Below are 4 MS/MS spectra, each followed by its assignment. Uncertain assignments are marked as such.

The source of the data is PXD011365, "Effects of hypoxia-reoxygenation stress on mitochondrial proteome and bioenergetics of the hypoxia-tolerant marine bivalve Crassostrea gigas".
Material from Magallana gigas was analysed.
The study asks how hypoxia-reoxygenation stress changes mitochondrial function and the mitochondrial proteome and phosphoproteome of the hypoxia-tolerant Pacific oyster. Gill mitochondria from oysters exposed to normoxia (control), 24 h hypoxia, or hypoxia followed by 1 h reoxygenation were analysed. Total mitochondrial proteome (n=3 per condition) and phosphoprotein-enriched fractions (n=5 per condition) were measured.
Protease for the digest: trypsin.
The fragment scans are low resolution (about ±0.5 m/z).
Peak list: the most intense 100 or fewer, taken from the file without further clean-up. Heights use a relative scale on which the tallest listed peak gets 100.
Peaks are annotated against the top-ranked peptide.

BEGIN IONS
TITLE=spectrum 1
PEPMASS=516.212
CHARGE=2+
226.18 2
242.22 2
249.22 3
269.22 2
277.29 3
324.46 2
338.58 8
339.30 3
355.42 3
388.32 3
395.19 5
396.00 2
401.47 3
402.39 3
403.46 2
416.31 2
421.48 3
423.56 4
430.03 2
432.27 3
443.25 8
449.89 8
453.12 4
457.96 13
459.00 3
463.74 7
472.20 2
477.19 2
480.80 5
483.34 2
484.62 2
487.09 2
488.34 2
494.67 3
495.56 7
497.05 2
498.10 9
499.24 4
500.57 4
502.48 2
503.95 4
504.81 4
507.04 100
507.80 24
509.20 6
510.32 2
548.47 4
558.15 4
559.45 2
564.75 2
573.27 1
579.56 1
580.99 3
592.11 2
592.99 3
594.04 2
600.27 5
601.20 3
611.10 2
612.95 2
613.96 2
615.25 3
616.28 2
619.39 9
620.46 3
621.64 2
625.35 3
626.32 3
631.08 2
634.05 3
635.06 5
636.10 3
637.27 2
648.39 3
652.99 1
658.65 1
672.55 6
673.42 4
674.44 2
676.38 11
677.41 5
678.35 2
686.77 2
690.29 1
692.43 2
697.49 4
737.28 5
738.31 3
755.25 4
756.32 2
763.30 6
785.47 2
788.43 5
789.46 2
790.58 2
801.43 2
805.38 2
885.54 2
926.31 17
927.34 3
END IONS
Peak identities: 432.27 is y3 +YYS; 755.25 is y5 +YC(cam); 277.29 is b2 +LY; 600.27 is b4 +YC(cam); 763.30 is b5 +Y; 926.31 is b6 +Y; 737.28 is y5-H2O; 249.22 is a2; 507.04 is parent-H2O++; 738.31 is y5-H2O isotope; 756.32 is y5 isotope; 927.34 is b6 isotope
Potential peptides:
1) LYYC(cam)YYS 55%

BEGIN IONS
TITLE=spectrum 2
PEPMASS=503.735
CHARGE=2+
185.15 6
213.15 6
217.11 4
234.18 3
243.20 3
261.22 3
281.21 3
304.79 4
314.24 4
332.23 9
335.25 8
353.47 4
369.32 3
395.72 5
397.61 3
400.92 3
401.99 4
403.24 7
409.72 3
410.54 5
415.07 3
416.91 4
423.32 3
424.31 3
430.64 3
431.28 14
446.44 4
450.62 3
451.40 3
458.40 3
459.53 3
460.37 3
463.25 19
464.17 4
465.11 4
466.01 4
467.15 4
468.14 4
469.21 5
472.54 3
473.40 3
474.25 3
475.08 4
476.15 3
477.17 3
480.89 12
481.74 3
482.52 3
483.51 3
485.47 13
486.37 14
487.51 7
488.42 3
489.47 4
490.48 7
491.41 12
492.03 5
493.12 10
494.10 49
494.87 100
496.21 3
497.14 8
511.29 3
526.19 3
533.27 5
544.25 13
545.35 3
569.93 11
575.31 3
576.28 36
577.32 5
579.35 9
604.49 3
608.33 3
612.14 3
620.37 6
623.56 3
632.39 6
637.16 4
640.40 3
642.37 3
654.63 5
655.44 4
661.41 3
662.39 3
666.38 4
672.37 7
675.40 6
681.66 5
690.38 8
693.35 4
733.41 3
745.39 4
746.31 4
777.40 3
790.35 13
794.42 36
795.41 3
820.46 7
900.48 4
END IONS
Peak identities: none made
Potential peptides: unidentified

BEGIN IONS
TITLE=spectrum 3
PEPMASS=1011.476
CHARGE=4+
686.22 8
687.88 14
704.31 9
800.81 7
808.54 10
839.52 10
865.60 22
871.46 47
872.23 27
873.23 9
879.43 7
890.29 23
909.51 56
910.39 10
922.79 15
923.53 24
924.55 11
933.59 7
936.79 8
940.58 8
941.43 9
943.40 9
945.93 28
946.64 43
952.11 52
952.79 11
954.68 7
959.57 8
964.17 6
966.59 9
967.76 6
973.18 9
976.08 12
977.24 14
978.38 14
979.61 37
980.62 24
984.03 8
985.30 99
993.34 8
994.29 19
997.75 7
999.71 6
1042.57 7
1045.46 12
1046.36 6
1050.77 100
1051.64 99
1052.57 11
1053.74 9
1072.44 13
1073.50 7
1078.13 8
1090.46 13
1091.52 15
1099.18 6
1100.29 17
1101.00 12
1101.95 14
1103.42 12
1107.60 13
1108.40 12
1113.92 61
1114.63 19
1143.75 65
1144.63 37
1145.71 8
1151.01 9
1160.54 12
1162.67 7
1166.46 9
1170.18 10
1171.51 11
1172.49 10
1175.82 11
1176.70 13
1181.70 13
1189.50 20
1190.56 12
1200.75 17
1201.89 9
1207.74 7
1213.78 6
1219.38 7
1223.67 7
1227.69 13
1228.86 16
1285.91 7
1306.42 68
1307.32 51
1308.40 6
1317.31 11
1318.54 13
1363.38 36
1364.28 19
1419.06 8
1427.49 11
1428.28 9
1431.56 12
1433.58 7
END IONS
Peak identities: none made
Potential peptides: none found

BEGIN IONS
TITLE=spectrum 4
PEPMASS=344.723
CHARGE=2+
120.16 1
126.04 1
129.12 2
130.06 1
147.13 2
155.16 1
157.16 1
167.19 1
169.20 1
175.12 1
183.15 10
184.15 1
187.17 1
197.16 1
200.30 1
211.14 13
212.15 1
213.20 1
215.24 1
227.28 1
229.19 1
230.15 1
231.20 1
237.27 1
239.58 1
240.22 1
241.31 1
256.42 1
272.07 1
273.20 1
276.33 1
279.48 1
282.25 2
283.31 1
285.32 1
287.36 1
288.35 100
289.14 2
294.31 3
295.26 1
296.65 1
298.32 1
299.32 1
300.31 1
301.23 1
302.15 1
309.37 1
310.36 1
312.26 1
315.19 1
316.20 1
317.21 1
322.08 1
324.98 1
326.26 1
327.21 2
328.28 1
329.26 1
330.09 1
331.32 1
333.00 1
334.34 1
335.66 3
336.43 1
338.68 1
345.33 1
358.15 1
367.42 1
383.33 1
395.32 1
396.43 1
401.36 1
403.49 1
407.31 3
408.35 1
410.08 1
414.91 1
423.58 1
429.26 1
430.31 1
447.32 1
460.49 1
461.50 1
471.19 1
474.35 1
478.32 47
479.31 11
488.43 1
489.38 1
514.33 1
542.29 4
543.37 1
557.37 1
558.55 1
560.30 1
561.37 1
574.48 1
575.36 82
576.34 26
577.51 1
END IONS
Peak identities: none made
Potential peptides: none found